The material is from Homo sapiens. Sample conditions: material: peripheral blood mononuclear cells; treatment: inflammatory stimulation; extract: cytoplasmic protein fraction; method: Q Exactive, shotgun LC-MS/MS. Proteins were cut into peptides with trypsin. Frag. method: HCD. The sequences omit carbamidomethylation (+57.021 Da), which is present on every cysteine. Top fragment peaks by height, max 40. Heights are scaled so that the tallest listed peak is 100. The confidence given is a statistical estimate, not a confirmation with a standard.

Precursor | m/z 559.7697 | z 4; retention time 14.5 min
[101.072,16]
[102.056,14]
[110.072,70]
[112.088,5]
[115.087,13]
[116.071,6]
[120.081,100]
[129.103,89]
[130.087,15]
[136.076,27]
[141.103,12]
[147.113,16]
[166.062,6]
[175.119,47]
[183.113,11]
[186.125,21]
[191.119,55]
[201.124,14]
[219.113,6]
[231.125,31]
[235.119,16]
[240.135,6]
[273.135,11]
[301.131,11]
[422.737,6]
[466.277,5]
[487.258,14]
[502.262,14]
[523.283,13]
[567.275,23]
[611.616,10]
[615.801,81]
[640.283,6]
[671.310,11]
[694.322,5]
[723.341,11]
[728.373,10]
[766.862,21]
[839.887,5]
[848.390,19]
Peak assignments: 101.072 (imm(Q)) | 102.056 (imm(E)) | 110.072 (imm(H)) | 112.088 (imm(R-NH3)) | 120.081 (imm(F)) | 136.076 (imm(Y)) | 175.119 (y(1)) | 186.125 (int(GK)) | 191.119 (a(2)) | 219.113 (b(2)) | 273.135 (int(HY-CO)) | 301.131 (int(HY)) | 422.737 (y(7)++) | 487.258 (y(8)++) | 502.262 (y(4)) | 523.283 (b(5)-H2O) | 567.275 (y(9)++) | 611.616 (y(15)+++) | 615.801 (y(10)++) | 671.310 (y(11)-NH3++) | 723.341 (y(12)++) | 728.373 (y(6)-NH3) | 766.862 (y(13)++) | 839.887 (y(14)-NH3++) | 848.390 (y(14)++)
Interpretation: AFGKHYSSQPCEVSRPTER
How sure: almost certain, 99%
Chemical formula: C95H146N30O31S; Monoisotopic mass: 2235.0491 Da; Matched intensity: 71%; Cleavages seen: 11 of 18; Taxon: Homo sapiens; Neutral mass: 2235.050 Da; Order not shown by the fragments: A1-F2, G3-K4, S8-Q9, V13-R15, P16-E18